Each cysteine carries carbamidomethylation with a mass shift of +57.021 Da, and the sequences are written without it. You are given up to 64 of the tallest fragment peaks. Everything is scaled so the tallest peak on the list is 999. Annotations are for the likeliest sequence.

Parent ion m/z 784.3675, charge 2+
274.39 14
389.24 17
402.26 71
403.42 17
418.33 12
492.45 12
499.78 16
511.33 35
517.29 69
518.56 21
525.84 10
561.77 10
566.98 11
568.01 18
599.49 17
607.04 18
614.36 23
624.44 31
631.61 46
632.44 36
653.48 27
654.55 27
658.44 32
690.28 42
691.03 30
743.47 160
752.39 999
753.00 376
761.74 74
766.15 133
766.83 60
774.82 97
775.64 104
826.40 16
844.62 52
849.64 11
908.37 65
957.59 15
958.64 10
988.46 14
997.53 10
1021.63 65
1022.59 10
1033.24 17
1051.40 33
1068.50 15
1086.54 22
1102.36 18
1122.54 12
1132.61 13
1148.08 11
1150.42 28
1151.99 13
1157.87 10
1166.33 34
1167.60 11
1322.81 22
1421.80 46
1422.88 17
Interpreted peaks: y(3)+ (402.26), y(4)+ (517.29), y(8)+ (1021.63), y(8)++ (511.33), y(9)+ (1150.42), y(11)++ (690.28), b(9)+ (1051.40), b(10)+ (1166.33), b(12)+ (1421.80), y(5)-H2O+ (614.36), y(6)-H2O+ (743.47), prec-H2O++ (775.64), y(3)+ isotope (403.42), y(8)+ isotope (1022.59), b(12)+ isotope (1422.88)
Peptide candidates:
  STTQELM(ox)EDDRVK (0.99)
Molecular formula: C62H106N18O27S
Mass error: +0.6 ppm
Explained intensity: 23%
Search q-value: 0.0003
From protein: Epiplakin (EPPK1, P58107)
Location: 2205-2217
Species: Homo sapiens
Measured neutral mass: 1566.720 Da

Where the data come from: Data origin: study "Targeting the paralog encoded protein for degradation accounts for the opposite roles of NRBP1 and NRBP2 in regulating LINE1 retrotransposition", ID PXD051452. The sample was prepared from Homo sapiens. The sample: strain: MCF-7; material: cells; extract: immunoprecipitate, in-gel trypsin digest. Digestion protease: trypsin. Low-resolution MS/MS; allow 0.5 m/z on fragment masses.